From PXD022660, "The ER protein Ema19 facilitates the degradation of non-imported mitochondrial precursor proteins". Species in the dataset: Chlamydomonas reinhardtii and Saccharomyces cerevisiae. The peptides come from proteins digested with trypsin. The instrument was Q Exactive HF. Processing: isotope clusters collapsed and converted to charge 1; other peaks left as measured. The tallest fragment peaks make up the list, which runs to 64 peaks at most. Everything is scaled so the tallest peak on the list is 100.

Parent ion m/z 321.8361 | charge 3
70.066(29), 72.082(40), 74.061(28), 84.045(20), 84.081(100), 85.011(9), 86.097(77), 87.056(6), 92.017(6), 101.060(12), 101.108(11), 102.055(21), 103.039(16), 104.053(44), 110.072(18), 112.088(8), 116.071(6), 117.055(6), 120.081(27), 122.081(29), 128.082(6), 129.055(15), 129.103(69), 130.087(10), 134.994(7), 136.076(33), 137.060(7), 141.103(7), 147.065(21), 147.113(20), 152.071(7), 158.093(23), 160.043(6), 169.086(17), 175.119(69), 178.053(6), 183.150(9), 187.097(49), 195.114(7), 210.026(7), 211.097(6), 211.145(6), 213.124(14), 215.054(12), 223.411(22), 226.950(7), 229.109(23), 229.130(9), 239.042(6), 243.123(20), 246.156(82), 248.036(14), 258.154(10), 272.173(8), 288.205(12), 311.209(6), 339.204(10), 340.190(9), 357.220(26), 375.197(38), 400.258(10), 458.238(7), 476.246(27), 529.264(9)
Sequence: KVEMTEAR
Confidence in the match: 99%
Modifications: none
Calculated mass: 962.4855 Da
Precursor mass error: +1.0 ppm
Share of listed intensity explained: 42%
Bonds covered: 4 of 7
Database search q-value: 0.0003
Organism: Saccharomyces cerevisiae
Neutral mass: 962.486 Da
Order taken from the database: K1-M4
Annotation:
y1 175.12
y2 246.16
y3 375.20
y4 476.25
y1-NH3 158.09
y2-NH3 229.13
y4-H2O 458.24
b2-NH3 211.15
b3-H2O 339.20
b3-NH3 340.19
a1 101.11
V immonium 72.08
T immonium 74.06
E-H2O immonium 84.05
K-NH3 immonium 84.08
E immonium 102.06
M immonium 104.05
R-NH3 immonium 112.09